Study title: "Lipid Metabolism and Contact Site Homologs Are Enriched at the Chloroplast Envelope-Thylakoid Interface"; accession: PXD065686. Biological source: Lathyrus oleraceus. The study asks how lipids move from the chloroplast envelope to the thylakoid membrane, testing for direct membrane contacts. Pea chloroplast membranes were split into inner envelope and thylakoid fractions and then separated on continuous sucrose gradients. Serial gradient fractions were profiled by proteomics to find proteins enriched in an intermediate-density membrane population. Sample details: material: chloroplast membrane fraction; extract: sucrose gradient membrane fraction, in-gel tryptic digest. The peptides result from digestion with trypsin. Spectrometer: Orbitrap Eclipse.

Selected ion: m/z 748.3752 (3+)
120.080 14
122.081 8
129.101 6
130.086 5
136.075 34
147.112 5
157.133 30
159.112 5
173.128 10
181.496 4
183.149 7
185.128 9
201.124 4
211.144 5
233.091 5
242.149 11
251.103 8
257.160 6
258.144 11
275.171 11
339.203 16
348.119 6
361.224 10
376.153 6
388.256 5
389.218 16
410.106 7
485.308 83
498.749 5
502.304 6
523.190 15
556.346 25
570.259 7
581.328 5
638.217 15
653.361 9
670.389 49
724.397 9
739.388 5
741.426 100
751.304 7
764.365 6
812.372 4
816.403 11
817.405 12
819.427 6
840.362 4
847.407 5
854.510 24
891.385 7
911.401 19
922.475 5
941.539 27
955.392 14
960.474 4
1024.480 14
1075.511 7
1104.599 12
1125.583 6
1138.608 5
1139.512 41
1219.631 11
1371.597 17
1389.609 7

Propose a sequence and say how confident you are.
AIGFIDM[Oxidation]M[Oxidation]IDYSIANAPLQK (99%)

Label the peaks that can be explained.
741.426,y7
485.308,y4
670.389,y6
1139.512,b10
136.075,imm Y
157.133,a2
941.539,y9
556.346,y5
854.510,y8
911.401,b8
1371.597,b12-H2O
389.218,b4
339.203,int(PLQ)
523.190,int(IDM[Oxidation]M[Oxidation])
120.080,imm F
1024.480,b9
1104.599,y10
275.171,y2
242.149,b3
1219.631,y11
258.144,y2-NH3
173.128,int(SI-CO)
361.224,a4
185.128,b2
653.361,y6-NH3
724.397,y7-NH3
251.103,int(YS)
410.106,int(DM[Oxidation]M[Oxidation])
1075.511,b10-CH4SO
183.149,int(PL-CO)
1389.609,b12
129.101,y1-H2O
376.153,int(IDM[Oxidation])
502.304,b5
764.365,b7
257.160,y2-H2O
233.091,int(YS-H2O)
147.112,y1
847.407,b8-CH4SO
130.086,y1-NH3
211.144,int(PL)
388.256,y3
201.124,int(SI)

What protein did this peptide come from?
DNA ligase ATP-dependent N-terminal domain-containing protein (KIW84_054541, A0A9D5AEN1, Pisum sativum), residues 418 to 437; it is shared, with other genes numbering 3.

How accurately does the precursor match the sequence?
Taking 748.3744 as the calculated m/z, the error equals +1.1 ppm.